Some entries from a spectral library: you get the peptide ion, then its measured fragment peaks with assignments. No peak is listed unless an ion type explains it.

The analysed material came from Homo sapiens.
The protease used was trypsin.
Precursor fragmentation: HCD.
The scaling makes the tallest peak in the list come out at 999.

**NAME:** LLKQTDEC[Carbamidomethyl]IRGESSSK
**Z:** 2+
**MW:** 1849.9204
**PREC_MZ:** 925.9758
m/z (Th)|rel_int|assignment
129.103|999|y1-H2O
199.182|173|a2
227.178|88|b2
234.147|42|y2
242.187|125|internal LK
257.163|34|internal KQ
355.271|38|b3
408.210|176|y4
465.324|37|b4-H2O
473.241|32|internal KQTD
483.333|230|b4
584.380|50|b5
594.274|89|y6
699.406|209|b6
739.825|37|y13-H2O²⁺
740.329|107|y13-NH3²⁺
748.841|230|y13²⁺
750.376|119|y7
803.883|109|y14-H2O²⁺
804.371|112|y14-NH3²⁺
812.887|695|y14²⁺
828.443|31|b7
852.924|57|b15²⁺
853.423|92|b15²⁺ M+1
869.428|210|y15²⁺
916.968|412|parent-H2O²⁺
917.464|774|parent-NH3²⁺
1023.499|158|y9
1152.545|287|y10
1267.559|163|y11
1350.592|38|y12-H2O
1351.562|34|y12-NH3
1368.605|443|y12
1443.719|54|b12
1478.677|36|y13-H2O
1479.637|94|y13-NH3
1496.672|342|y13
1624.743|53|y14
Confidence: confident, 99%

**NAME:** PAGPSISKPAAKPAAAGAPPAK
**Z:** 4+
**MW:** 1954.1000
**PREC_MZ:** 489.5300
m/z (Th)|rel_int|assignment
127.087|36|internal GP-CO
129.102|999|y1-H2O
130.086|91|y1-NH3
141.102|375|a2
147.113|112|y1
155.082|46|internal GP
167.081|49|internal PS-H2O
169.097|549|b2
185.092|39|internal PS
198.125|62|a3
200.139|101|y2-H2O
201.124|52|y2-NH3
216.135|283|internal SK
226.119|82|b3
240.134|300|internal PAA
242.114|62|internal GPS
266.149|80|internal APP
311.169|83|internal PAAA
315.202|221|y3
337.187|83|internal APPA
368.230|175|internal KPAA
392.192|69|b5-H2O
394.245|92|y4-H2O
406.573|66|y14³⁺
410.204|196|b5
412.256|968|y4
425.741|193|y10²⁺
505.277|277|b6-H2O
515.289|69|b18³⁺
540.315|262|y6
609.354|357|y14²⁺
611.349|238|y7
682.389|229|y8
738.419|61|b8
850.475|511|y10
Confidence: probable, 90%

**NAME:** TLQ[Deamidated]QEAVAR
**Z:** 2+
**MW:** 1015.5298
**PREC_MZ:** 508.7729
m/z (Th)|rel_int|assignment
158.093|17|y1-NH3
175.119|97|y1
187.145|987|a2
215.140|278|b2
229.130|31|y2-NH3
243.133|28|internal LQ[Deamidated]
246.156|162|y2
258.109|44|internal Q[Deamidated]Q
326.172|17|b3-H2O
328.177|45|y6-H2O²⁺
344.181|34|b3
345.225|113|y3
416.262|239|y4
458.191|13|internal Q[Deamidated]QEA
499.765|19|parent-H2O²⁺
500.260|12|parent-NH3²⁺
527.294|29|y5-H2O
545.305|304|y5
655.353|39|y6-H2O
656.338|99|y6-NH3
673.364|481|y6
784.396|175|y7-H2O
802.406|999|y7
915.492|38|y8
Confidence: confident, 99%

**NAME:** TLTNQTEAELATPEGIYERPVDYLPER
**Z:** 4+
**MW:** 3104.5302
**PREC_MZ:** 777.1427
m/z (Th)|rel_int|assignment
136.076|33|imm Y
173.093|42|internal AT
175.120|232|y1
187.072|49|internal EG
187.145|374|a2
199.109|136|internal TP
201.088|87|internal EA
213.088|27|internal TE-H2O
215.140|130|b2
216.099|36|internal TN
227.104|133|internal PE
231.098|36|internal TE
243.110|40|internal NQ
284.125|101|internal PEG
302.136|31|internal TEA
344.156|34|internal TNQ
384.190|120|y3-NH3
397.211|40|internal PEGI
401.216|107|y3
431.176|28|internal TEAE
514.305|34|y4
540.283|30|b5-H2O
558.292|57|b5
572.812|68|y9²⁺
611.647|60|y15³⁺
637.336|39|y10²⁺
641.324|48|b6-H2O
642.318|35|b6-NH3
677.365|999|y5
718.867|167|y11²⁺
770.368|45|b7-H2O
775.411|37|y12²⁺
788.378|42|b7
792.393|36|y6
803.919|333|y13²⁺
841.412|44|b8-H2O
842.396|38|b8-NH3
859.428|68|b8
868.441|144|y14²⁺
908.454|28|y15-NH3²⁺
916.967|604|y15²⁺
967.490|142|y16²⁺
970.453|143|b9-H2O
994.005|166|y17-H2O²⁺
1003.013|110|y17²⁺
1050.550|81|y18-H2O²⁺
1115.066|42|y19-H2O²⁺
1150.596|38|y20-H2O²⁺
1155.557|41|b11-NH3
Confidence: confident, 99%